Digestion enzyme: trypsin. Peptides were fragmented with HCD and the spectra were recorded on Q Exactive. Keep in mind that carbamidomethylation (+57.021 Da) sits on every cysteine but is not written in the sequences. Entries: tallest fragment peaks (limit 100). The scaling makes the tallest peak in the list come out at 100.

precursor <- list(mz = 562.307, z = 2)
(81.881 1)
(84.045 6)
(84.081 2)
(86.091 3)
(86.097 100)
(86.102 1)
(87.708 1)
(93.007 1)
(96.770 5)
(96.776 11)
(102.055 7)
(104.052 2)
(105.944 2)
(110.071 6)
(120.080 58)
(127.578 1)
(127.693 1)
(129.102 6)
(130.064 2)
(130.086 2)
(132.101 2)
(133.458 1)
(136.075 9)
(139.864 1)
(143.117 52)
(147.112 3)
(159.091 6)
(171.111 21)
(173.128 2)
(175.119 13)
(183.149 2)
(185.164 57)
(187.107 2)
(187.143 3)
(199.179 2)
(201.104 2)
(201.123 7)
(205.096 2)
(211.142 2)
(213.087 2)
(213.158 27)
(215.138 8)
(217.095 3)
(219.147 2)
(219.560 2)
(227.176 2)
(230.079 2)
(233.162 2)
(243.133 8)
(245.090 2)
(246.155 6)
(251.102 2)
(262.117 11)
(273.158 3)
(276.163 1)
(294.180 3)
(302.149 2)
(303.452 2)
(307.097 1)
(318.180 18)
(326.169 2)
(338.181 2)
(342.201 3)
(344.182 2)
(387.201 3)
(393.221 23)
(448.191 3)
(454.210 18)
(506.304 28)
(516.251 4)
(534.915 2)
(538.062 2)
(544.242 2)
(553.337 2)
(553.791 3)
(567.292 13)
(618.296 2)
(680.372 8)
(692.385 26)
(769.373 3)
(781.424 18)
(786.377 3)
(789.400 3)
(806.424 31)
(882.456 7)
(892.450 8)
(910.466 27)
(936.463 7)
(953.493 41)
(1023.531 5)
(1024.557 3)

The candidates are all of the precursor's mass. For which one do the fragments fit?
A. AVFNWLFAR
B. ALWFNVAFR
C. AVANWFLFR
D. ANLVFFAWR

Select A (AVFNWLFAR).

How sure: almost certain, 99%
Labelled peaks: 86.097: imm. L/I; 120.080: imm. F; 143.117: a(2); 159.091: imm. W; 171.111: b(2); 175.119: y(1); 246.155: y(2); 262.117: int(FN); 318.180: b(3); 338.181: y(5)-NH3++; 393.221: y(3); 506.304: y(4); 553.791: prec-NH3++; 618.296: b(5); 692.385: y(5); 789.400: y(6)-NH3; 806.424: y(6); 936.463: y(7)-NH3; 953.493: y(7)